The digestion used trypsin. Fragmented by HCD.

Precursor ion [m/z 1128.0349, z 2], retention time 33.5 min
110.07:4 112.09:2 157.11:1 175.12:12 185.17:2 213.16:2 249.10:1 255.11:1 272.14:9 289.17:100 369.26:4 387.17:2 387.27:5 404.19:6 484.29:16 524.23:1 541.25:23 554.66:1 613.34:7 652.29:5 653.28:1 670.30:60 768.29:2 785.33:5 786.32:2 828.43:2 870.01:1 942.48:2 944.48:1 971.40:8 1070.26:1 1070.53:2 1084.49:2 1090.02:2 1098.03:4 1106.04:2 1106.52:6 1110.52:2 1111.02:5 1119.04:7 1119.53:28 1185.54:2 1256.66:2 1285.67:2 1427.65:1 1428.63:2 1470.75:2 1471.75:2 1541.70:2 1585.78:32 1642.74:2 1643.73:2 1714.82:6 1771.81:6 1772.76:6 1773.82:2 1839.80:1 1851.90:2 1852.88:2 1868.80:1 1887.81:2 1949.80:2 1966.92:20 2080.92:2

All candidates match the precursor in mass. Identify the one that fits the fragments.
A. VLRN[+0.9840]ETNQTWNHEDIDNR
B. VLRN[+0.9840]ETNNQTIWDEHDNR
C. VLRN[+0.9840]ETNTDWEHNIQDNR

Selected: B, VLRN[+0.9840]ETNNQTIWDEHDNR.

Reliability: confident, 99%
Ions assigned: 175.12: y1, 289.17: y2, 404.19: y3, 541.25: y4, 670.30: y5, 785.33: y6, 971.40: y7, 1084.49: y8, 1185.54: y9, 1427.65: y11, 1541.70: y12, 1642.74: y13, 213.16: b2, 369.26: b3, 484.29: b4, 613.34: b5, 828.43: b7, 942.48: b8, 1070.53: b9, 1470.75: b12, 1585.78: b13, 1714.82: b14, 1966.92: b16, 157.11: y1-18, 272.14: y2-17, 387.17: y3-17, 524.23: y4-17, 652.29: y5-18, 653.28: y5-17, 768.29: y6-17, 1868.80: y15-18, 185.17: a2, 1119.04: p-18^2, 1119.53: p-17^2, 110.07: H immonium, 112.09: R-17 immonium, 1471.75: b12 iso1